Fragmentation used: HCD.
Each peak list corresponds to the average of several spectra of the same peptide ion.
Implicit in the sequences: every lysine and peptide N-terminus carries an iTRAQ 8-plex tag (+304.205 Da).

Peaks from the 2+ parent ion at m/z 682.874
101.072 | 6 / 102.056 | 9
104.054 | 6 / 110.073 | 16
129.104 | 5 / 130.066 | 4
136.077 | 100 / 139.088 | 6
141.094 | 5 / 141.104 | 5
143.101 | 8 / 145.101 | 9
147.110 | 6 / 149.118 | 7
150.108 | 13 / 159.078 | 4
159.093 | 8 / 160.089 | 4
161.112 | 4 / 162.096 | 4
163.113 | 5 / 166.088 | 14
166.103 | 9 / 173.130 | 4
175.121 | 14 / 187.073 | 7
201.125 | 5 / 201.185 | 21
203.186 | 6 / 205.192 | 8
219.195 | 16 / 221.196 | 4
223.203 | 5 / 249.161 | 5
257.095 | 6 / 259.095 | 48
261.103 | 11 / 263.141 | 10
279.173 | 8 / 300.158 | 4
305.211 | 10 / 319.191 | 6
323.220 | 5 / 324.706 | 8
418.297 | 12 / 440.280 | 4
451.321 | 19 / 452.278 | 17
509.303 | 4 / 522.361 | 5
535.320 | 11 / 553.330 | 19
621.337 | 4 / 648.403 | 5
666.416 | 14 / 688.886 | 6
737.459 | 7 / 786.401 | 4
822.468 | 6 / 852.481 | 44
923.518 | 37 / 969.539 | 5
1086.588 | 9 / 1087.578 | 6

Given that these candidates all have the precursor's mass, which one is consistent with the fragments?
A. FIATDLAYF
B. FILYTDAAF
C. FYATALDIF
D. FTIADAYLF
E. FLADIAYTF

Option: D; peptide: FTIADAYLF.

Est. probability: 99%
What each peak is: 166.088 [y(1) +F], 279.173 [y(2) +L], 452.278 [b(1) +F], 553.330 [b(2) +T], 666.416 [b(3) +I], 737.459 [b(4) +A], 852.481 [b(5) +D], 923.518 [b(6) +A], 1086.588 [b(7) +Y], 535.320 [b(2)-H2O], 648.403 [b(3)-H2O], 159.078 [internal-AD-CO], 187.073 [internal-AD], 300.158 [internal-IAD], 136.077 [imm Y], 305.211 [whole tag], 1087.578 [b(7) M+1]